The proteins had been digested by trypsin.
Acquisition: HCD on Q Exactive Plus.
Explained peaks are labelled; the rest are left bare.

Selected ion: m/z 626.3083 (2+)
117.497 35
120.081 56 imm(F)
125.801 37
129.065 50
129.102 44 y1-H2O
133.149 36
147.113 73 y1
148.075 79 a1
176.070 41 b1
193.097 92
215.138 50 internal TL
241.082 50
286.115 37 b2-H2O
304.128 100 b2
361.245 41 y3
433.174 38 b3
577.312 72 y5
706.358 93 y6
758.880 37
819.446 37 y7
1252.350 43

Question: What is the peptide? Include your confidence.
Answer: [+27.9949]-FQELESETLK [strong]

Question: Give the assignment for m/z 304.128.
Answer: The signal at m/z 304.128 is annotated b2: the first 2 residues (FQ), charge 1+.

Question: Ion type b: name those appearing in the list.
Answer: b1, b2 and b3.